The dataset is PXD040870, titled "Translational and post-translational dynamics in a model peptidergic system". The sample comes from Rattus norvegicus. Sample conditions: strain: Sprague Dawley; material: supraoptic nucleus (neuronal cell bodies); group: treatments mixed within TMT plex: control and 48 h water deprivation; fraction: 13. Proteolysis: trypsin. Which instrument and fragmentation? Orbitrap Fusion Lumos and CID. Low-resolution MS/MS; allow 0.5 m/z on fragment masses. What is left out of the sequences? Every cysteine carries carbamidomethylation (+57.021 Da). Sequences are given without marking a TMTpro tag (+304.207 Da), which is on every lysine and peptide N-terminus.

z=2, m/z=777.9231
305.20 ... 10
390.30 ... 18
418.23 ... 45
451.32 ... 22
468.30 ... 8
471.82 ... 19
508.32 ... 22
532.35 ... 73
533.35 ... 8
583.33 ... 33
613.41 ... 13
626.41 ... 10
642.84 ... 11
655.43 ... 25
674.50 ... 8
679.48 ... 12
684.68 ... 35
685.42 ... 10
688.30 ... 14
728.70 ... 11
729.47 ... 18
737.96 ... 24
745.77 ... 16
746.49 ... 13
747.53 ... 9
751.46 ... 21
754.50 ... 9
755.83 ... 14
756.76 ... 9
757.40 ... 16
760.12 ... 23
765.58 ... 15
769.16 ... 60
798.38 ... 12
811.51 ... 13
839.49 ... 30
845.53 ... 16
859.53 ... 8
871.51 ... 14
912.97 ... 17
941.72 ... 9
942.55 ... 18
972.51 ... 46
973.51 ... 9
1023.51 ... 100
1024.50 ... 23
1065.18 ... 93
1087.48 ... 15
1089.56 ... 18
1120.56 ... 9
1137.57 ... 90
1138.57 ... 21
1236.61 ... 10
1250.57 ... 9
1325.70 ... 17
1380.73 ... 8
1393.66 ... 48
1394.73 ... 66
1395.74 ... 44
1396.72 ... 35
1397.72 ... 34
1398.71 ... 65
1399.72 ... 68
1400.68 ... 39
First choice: LNPQNAFFSGR [secure]
Modifications: only the fixed ones; Calculated monoisotopic mass: 1553.8275 Da; Explained intensity: 35%; Bond coverage: 8 of 10; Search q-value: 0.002; From protein: Peroxisomal multifunctional enzyme type 2 (Hsd17b4, P97852); Residues: 702-712; Stretches of unproven order: P3-Q4, S9-G10
Annotated peaks: 1023.51 -> y9, 1137.57 -> y10, 532.35 -> b2, 769.16 -> prec-H2O^2, 418.23 -> b1, 1024.50 -> y9+i, 1138.57 -> y10+i, 390.30 -> a1, 942.55 -> b6, 1089.56 -> b7, 729.47 -> a4, 757.40 -> b4, 871.51 -> b5, 613.41 -> y5, 798.38 -> y7, 1236.61 -> b8, 1120.56 -> y10-NH3, 1380.73 -> b10, 533.35 -> b2+i